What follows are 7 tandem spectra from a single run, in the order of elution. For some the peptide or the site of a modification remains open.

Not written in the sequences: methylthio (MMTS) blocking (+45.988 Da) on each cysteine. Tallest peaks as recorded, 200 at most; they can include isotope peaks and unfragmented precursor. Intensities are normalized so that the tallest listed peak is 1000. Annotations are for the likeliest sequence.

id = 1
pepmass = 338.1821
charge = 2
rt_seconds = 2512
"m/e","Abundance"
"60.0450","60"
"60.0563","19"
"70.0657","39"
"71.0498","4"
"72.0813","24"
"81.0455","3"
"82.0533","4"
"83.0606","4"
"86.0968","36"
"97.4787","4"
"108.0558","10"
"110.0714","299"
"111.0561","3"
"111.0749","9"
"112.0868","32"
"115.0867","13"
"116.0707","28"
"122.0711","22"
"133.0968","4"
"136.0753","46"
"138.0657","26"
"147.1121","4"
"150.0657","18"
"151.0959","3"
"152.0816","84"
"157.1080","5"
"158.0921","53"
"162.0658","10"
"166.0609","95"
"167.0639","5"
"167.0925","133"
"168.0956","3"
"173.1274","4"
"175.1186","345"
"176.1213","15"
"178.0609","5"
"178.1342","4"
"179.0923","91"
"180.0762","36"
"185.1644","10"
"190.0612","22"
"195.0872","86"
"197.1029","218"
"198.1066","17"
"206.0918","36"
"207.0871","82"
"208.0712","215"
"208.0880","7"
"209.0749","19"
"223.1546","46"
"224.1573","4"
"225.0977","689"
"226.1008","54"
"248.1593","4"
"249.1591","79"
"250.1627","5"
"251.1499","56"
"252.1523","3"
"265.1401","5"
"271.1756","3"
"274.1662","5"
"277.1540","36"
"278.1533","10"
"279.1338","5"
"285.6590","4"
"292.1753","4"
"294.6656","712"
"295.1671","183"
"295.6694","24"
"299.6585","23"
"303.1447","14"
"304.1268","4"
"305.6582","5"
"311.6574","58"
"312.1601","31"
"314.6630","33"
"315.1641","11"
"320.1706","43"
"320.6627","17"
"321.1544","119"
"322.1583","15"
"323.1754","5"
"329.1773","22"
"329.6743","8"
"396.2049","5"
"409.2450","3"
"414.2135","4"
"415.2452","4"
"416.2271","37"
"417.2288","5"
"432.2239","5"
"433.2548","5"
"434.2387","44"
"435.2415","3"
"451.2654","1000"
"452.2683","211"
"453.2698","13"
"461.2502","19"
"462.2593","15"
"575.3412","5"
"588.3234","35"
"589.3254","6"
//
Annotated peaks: no assignments
First choice: no reliable match

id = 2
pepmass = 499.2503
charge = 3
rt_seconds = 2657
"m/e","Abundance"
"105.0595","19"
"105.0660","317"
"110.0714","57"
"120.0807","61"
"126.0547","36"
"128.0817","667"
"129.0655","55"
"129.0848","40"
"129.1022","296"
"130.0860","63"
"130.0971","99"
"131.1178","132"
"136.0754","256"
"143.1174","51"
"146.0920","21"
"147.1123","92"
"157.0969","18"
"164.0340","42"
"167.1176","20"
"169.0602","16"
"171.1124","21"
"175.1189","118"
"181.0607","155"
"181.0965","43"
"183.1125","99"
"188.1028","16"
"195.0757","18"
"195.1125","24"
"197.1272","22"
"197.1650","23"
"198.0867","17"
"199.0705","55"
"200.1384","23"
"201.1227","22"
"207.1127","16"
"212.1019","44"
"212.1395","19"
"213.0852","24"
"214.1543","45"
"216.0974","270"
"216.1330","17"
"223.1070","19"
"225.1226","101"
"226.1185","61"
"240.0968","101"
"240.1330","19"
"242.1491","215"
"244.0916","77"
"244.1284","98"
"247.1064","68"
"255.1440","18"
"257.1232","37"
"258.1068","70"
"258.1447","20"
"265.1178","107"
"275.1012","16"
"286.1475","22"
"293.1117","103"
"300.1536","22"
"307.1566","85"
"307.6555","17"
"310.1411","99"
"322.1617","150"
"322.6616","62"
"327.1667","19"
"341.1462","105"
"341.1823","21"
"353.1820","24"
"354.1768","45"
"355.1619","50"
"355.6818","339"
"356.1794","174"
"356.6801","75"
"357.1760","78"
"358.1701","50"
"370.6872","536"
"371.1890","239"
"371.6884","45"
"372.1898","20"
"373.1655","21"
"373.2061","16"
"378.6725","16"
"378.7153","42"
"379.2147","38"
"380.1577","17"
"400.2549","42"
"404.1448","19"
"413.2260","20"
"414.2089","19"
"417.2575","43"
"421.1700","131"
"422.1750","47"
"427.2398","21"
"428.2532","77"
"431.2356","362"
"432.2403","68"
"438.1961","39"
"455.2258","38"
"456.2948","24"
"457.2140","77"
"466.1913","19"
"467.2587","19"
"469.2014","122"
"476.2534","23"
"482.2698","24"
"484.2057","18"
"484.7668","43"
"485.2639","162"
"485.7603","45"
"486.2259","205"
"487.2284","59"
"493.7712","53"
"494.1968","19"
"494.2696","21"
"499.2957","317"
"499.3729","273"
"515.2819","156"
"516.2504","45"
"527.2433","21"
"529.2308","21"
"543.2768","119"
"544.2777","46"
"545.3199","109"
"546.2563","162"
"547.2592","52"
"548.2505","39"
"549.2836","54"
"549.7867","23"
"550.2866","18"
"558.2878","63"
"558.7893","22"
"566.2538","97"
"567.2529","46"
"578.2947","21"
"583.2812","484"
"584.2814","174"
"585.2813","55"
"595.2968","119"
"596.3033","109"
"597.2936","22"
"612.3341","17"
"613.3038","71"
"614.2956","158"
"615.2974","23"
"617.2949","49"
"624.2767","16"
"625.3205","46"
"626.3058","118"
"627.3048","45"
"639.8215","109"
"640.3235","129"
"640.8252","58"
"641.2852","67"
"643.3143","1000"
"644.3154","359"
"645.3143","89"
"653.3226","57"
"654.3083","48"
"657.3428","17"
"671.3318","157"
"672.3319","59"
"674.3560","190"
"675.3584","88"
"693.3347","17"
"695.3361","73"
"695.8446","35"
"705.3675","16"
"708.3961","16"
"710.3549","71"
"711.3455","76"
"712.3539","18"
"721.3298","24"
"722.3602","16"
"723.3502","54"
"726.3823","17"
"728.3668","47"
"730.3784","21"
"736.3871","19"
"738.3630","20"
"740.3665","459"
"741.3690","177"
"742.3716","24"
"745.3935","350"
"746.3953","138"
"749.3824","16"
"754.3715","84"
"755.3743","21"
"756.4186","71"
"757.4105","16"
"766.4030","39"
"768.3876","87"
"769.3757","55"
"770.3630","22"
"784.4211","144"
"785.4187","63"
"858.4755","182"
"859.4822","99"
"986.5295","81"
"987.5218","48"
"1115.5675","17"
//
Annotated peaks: no assignments
First choice: no peptide assigned

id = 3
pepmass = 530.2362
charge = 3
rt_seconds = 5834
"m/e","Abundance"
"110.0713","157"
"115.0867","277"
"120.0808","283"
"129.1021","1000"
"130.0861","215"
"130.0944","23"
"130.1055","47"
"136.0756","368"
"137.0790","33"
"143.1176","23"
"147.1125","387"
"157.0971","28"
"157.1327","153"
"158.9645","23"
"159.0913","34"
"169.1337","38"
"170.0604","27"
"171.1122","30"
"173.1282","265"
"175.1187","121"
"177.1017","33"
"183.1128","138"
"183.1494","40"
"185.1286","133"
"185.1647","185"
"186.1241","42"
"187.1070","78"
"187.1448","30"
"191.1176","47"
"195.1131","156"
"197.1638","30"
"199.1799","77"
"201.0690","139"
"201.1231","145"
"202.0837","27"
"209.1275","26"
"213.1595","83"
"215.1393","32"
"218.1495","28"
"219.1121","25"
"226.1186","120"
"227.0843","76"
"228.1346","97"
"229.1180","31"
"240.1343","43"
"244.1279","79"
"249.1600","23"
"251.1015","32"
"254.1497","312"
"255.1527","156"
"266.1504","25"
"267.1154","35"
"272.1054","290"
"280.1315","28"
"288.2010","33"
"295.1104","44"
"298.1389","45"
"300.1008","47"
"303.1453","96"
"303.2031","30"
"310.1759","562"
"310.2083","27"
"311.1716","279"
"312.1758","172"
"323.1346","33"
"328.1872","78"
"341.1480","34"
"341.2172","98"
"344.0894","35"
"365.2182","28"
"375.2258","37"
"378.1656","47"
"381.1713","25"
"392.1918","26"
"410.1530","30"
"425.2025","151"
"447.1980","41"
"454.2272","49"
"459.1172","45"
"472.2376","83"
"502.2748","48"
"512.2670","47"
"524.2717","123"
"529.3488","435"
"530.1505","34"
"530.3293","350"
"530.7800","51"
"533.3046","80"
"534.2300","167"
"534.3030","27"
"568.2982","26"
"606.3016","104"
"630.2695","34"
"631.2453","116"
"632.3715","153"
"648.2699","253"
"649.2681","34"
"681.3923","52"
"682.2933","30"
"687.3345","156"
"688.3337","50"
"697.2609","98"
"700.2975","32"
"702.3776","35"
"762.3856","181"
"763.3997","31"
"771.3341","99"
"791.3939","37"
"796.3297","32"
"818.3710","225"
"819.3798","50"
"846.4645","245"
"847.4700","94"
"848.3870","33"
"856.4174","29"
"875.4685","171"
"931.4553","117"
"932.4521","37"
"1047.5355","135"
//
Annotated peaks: no assignments
First choice: none found

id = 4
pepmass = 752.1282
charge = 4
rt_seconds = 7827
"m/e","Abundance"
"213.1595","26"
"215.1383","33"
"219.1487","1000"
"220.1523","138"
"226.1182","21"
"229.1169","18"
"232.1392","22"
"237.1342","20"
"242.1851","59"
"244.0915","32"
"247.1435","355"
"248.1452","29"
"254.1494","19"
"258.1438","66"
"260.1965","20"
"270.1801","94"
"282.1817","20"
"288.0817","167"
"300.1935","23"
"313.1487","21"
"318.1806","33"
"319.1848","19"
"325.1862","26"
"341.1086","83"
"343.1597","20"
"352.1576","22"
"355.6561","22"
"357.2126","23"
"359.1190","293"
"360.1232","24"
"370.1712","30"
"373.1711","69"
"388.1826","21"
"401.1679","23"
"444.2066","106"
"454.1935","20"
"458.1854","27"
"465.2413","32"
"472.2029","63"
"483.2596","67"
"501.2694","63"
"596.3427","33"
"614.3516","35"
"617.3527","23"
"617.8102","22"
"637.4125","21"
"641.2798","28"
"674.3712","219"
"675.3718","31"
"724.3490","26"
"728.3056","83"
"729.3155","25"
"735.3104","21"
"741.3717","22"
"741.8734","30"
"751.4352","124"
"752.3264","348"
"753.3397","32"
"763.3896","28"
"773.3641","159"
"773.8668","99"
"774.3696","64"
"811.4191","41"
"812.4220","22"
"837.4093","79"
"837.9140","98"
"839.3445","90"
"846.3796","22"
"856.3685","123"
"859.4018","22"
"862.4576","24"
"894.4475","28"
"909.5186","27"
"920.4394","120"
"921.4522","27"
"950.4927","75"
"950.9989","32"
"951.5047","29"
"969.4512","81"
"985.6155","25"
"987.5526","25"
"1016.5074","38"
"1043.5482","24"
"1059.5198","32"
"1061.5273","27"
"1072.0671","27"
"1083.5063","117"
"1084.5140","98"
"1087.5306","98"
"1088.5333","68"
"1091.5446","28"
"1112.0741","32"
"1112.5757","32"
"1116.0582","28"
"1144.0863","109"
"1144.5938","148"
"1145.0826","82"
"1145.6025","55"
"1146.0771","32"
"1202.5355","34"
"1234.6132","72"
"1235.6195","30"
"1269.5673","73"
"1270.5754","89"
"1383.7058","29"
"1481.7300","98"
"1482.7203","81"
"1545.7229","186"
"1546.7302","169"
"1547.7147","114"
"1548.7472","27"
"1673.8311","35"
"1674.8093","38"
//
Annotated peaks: no assignments
First choice: unassigned

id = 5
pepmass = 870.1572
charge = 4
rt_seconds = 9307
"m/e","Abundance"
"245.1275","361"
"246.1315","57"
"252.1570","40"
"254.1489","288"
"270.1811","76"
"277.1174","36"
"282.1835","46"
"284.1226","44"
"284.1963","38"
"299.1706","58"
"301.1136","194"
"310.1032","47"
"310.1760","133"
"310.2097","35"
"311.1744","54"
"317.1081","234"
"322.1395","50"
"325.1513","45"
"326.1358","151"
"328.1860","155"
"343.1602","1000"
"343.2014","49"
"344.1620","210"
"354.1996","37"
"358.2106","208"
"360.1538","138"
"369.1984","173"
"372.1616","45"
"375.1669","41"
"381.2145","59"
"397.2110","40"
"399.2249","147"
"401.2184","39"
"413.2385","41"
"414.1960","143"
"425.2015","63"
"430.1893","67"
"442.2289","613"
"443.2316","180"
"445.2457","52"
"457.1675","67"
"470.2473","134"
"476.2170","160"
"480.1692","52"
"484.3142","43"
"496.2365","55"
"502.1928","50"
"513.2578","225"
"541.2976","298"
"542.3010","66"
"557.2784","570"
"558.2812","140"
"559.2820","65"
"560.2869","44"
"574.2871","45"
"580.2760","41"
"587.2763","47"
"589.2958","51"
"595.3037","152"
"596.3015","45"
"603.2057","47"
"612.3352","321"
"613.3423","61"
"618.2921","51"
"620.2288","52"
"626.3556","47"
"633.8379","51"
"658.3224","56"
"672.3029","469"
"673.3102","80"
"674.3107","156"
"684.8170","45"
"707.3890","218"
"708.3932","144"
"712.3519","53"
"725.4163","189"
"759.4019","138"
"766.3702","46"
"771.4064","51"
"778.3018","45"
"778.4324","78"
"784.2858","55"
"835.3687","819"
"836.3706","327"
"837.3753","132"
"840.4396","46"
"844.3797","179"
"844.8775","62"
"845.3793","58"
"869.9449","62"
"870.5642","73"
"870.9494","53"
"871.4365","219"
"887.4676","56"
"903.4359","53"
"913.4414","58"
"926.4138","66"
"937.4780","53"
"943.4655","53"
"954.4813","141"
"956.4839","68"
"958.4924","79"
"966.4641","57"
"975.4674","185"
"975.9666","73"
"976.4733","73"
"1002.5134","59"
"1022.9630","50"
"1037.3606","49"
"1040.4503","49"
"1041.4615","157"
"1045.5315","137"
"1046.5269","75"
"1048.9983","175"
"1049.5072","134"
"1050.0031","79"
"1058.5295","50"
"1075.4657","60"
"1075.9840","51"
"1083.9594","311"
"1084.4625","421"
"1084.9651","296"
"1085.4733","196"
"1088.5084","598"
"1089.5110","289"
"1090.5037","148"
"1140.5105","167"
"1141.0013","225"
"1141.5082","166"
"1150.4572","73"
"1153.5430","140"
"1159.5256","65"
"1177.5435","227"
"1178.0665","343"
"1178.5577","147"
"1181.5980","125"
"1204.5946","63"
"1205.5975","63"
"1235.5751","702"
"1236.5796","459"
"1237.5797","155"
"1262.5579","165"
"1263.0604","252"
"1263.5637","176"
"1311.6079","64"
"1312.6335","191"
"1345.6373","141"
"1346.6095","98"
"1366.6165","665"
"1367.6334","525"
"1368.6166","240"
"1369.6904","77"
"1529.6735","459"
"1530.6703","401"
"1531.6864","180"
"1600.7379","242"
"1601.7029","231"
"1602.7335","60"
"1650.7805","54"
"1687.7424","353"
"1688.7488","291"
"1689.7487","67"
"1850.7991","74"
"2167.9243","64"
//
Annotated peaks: no assignments
First choice: none found

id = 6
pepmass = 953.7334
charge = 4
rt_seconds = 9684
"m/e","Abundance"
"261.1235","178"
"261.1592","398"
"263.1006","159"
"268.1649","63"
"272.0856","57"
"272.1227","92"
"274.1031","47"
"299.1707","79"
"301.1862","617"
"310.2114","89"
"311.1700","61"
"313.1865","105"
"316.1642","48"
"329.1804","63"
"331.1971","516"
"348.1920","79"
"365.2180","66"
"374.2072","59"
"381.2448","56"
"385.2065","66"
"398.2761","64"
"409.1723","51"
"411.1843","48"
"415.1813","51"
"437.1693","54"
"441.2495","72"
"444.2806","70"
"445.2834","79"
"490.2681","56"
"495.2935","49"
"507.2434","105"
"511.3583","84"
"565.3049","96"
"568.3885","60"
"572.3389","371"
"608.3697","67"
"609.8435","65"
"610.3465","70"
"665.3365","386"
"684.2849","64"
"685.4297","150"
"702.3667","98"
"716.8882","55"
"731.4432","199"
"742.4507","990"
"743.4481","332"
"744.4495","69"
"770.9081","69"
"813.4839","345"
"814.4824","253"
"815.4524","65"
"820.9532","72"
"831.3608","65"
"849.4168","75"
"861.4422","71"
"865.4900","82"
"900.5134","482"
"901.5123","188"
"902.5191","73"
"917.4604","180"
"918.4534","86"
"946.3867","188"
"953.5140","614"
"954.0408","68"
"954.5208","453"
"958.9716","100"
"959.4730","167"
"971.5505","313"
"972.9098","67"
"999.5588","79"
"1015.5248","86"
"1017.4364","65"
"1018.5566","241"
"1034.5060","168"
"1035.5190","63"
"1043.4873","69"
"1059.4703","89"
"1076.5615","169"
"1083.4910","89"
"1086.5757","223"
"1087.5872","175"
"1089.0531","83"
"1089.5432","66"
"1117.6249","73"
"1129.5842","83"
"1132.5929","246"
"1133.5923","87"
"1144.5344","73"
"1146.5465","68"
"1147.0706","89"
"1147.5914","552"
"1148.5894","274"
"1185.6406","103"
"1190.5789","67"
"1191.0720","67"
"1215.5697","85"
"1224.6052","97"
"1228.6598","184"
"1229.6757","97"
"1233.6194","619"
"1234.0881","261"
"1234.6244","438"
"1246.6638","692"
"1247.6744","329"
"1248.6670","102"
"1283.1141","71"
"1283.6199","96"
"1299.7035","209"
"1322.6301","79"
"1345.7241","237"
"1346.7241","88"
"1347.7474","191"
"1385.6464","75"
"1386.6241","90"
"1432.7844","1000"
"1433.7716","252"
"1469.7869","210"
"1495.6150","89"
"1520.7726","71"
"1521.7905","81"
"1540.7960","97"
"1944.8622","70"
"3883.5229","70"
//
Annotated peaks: no assignments
First choice: none found

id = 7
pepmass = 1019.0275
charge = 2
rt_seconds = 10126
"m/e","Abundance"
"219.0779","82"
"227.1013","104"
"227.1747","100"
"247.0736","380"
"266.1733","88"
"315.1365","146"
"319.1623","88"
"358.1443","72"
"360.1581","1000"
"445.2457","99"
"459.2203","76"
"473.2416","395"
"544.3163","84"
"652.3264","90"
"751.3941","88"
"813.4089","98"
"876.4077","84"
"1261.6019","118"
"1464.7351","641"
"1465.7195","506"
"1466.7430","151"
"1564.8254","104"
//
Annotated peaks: no assignments
First choice: unknown

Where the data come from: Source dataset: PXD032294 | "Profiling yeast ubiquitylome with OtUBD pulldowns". Derived from Saccharomyces cerevisiae. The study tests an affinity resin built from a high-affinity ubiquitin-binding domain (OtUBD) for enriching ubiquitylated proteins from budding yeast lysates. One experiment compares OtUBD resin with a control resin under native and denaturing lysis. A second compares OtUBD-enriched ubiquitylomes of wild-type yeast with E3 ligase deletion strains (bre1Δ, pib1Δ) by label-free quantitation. Experimental condition: material: whole cell lysate, affinity pulldown eluate; medium: YPD; time: mid-exponential phase. Enzyme used for proteolysis: trypsin. Measurements were performed with Q Exactive as the instrument.